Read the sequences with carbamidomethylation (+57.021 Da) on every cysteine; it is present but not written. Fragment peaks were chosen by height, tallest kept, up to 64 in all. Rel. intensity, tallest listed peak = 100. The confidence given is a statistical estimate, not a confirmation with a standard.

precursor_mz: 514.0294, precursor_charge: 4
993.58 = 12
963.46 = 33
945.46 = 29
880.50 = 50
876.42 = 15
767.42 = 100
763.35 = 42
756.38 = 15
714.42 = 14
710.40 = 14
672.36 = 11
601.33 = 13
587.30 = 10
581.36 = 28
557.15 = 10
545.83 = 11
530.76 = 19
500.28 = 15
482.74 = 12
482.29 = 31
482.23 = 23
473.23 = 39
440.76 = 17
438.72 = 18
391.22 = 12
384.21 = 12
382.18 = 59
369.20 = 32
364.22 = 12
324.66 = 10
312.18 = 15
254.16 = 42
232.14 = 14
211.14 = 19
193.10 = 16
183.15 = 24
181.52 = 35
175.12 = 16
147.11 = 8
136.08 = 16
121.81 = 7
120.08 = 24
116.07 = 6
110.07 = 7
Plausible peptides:
1. RPHQEDLSPLLGEVLHGR 0.99
PTMs: none | Molecular formula: C89H145N29O27 | Cleavages seen: 15 of 17 | Measured neutral mass: 2052.088 Da
Assigned peaks: {"immonium H": 110.07, "y1": 175.12, "int(PL-CO)": 183.15, "int(PL)": 211.14, "y2": 232.14, "b2": 254.16, "b5++": 324.66, "y10+++": 364.22, "y3": 369.20, "b6++": 382.18, "y7++": 384.21, "b3": 391.22, "b7++": 438.72, "y8++": 440.76, "b8-H2O++": 473.23, "b8++": 482.23, "y4": 482.29, "b9++": 530.76, "y10++": 545.83, "y5": 581.36, "b10++": 587.30, "b12++": 672.36, "y6": 710.40, "b6": 763.35, "y7": 767.42, "b7": 876.42, "y8": 880.50, "b8-H2O": 945.46, "b8": 963.46, "y9": 993.58}

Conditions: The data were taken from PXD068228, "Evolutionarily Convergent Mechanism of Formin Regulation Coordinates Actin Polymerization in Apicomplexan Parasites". The analysed material came from Toxoplasma gondii ME49. Sample details: strain: ME49; extract: in-gel tryptic digest. The peptides come from proteins digested with trypsin. The data come from Orbitrap Eclipse.